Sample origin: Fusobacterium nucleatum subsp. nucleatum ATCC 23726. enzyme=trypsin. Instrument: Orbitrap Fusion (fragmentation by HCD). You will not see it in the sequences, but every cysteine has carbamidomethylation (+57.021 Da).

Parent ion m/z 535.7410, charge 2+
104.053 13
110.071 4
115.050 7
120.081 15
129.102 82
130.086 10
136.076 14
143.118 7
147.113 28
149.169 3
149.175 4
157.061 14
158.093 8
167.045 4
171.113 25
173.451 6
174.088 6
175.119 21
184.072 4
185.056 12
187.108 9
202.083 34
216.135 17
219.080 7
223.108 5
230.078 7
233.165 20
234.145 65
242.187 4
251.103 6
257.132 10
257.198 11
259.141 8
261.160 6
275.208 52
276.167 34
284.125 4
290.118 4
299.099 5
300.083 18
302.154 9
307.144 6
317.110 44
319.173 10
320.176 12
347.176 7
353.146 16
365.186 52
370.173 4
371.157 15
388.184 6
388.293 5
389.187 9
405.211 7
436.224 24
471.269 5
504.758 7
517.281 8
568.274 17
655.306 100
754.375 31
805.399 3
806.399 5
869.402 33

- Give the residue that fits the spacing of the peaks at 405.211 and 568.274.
  The distance between the peaks is 163.063, which fits the residue mass of tyrosine (Y), 163.063.

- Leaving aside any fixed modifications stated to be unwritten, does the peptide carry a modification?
  No, nothing to report.

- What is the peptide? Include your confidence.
  SNDVSYETR [almost certain, 99%]

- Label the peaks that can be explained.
  136.076: Y immonium, 158.093: y1-17, 174.088: a2, 175.119: y1, 184.072: b2-18, 185.056: b2-17, 202.083: b2, 259.141: y2-17, 276.167: y2, 299.099: b3-18, 300.083: b3-17, 317.110: b3, 388.184: y3-17, 405.211: y3, 568.274: y4, 655.306: y5, 754.375: y6, 869.402: y7